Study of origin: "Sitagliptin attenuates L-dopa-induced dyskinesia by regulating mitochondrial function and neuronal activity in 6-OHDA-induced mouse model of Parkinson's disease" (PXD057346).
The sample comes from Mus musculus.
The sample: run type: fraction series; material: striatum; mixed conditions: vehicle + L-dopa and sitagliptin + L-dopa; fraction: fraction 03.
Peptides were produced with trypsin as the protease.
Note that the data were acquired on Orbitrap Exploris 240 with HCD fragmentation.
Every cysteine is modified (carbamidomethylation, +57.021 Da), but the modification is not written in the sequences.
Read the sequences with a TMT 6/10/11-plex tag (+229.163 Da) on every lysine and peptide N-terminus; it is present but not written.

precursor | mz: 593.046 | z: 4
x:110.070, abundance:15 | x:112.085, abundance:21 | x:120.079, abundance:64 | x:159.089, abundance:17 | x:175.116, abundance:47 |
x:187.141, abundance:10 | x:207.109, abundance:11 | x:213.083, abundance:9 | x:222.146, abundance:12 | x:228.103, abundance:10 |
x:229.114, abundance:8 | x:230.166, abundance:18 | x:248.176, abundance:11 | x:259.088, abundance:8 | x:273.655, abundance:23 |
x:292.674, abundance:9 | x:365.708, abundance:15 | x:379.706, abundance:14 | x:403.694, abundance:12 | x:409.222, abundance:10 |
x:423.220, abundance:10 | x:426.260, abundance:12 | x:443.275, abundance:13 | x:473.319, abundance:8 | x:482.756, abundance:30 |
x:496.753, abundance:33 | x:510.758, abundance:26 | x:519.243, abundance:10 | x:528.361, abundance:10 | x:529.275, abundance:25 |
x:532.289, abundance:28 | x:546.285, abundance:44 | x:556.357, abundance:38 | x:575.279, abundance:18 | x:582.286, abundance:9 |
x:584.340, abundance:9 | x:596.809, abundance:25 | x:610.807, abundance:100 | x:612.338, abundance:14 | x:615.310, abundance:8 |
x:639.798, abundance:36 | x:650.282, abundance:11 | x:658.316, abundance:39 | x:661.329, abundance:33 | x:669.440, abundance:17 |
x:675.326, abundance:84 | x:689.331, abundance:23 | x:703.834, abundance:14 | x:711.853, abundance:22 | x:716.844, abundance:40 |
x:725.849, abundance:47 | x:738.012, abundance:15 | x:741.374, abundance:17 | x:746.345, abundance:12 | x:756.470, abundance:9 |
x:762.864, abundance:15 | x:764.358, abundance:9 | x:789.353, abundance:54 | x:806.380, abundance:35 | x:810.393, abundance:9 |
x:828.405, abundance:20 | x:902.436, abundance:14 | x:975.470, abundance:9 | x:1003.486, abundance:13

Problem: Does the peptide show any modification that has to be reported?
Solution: No, there is none to report.

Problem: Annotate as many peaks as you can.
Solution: 112.085 immonium R-NH3, 120.079 immonium F, 159.089 immonium W, 175.116 y1, 222.146 b2++, 229.114 int VE, 230.166 intact tag, 259.088 int EE, 273.655 y4++, 379.706 b4++, 403.694 y6++, 423.220 b5++, 426.260 b2-NH3, 496.753 b6++, 510.758 y8++, 529.275 y4-NH3, 546.285 b7++, 575.279 y9++, 610.807 b8++, 612.338 b3-NH3, 639.798 y10++, 658.316 y5-NH3, 675.326 b9++, 689.331 y11++, 716.844 b10-H2O++, 725.849 b10++, 741.374 b4-NH3, 762.864 y12++, 789.353 y6-NH3, 806.380 y6, 828.405 b5-NH3, 902.436 y7-NH3, 975.470 b6-NH3, 1003.486 y8-NH3

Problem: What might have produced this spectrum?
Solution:
1. GRWESFVEETLMETNRR (confidence 99%)

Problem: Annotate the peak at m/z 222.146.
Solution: The identity of the m/z 222.146 peak is b2++: the first 2 residues (GR), charge 2+.

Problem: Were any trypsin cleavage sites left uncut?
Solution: Yes; the enzyme missed 2, after R2 and R16.

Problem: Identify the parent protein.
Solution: Serine/threonine-protein phosphatase 6 regulatory subunit 2 (Ppp6r2, Q8R3Q2), residues 515 to 531.